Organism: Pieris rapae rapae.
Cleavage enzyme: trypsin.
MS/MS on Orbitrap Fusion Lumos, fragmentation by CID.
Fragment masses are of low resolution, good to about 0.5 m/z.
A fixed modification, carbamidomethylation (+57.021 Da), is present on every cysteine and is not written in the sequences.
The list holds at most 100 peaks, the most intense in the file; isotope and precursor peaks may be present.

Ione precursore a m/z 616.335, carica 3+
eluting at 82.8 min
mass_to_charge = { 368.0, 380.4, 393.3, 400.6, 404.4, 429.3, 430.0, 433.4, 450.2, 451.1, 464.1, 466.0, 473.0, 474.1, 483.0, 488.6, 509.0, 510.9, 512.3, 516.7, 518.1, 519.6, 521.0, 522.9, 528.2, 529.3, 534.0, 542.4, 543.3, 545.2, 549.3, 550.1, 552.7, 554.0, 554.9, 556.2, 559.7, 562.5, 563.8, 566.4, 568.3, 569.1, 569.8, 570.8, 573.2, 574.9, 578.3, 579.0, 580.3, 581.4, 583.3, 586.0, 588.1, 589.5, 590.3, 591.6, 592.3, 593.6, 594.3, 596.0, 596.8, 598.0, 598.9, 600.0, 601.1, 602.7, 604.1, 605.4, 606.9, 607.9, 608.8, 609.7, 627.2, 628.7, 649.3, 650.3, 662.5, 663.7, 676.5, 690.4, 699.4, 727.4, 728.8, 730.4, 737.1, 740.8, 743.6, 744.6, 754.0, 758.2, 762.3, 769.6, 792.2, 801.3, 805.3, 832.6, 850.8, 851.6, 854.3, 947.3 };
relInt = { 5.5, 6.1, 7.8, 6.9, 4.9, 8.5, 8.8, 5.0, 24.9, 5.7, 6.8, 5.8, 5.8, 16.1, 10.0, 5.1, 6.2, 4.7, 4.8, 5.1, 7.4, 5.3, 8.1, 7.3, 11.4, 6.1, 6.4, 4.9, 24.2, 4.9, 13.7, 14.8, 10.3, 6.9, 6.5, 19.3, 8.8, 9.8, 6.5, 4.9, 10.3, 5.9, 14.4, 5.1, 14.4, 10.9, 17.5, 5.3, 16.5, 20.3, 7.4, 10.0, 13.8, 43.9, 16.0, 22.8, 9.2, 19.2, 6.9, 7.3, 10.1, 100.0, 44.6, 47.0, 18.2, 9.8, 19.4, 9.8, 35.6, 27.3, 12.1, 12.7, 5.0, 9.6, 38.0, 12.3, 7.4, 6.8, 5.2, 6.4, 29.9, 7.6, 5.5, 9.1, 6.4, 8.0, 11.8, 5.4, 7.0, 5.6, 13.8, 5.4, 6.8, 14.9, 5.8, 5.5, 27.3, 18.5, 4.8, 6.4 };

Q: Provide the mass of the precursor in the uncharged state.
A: Mass (neutral) 1845.983 Da, computed as (m/z − 1.00728) × 3.

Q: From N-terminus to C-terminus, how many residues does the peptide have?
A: The peptide has 17 residues.

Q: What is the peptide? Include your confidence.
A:
1. TKDENVVEGLLAQGFVK [confident]

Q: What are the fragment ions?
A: y3 = 393.3, y4 = 450.2, y5 = 578.3, y6 = 649.3, y7 = 762.3, b4 = 474.1, b5 = 588.1, b10++ = 543.3, b11++ = 600.0, b13++ = 699.4, b16++ = 850.8, y4 M+1 = 451.1, y6 M+1 = 650.3

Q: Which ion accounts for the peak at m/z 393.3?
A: The ion observed at m/z 393.3 is y3. It represents the last 3 residues (FVK), charge 1+.